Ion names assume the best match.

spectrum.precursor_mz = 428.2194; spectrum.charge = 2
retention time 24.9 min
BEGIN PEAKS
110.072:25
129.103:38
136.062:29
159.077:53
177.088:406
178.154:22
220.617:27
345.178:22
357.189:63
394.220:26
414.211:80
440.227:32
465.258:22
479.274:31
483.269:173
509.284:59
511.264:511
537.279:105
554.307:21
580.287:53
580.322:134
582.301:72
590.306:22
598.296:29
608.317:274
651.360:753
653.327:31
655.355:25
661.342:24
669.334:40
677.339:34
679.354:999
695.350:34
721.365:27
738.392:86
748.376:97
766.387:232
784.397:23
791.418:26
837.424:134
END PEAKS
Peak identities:
ion	m/z
y2 +SA	177.088
y4 +PA	345.178
y7 +RGP	655.355
y8 +E	784.397
b3 +AER	357.189
b4 +G	414.211
b5 +P	511.264
b6 +P	608.317
b7 +A	679.354
b8 +S	766.387
y2-18	159.077
b6-18	590.306
b7-18	661.342
b8-18	748.376
a5	483.269
a6	580.322
a7	651.360
a8	738.392
ERGP internal	440.227
Putative peptide: AERGPPASA
Probability: 99%
Modifications: none
Monoisotopic mass: 854.4246 Da
Precursor error: -0.4 ppm
Explained intensity: 82%
Bond coverage: 8 of 8
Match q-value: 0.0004
Protein match: von Willebrand factor A domain-containing protein 1 (VWA1, Q6PCB0)
Position in protein: 22-30
Species: Homo sapiens
Measured neutral mass: 854.424 Da
Order taken from the database: none

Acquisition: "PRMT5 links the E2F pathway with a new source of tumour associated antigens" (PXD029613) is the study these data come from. The sample under study is from Homo sapiens. Protease: none. Data were collected on Orbitrap Fusion Lumos.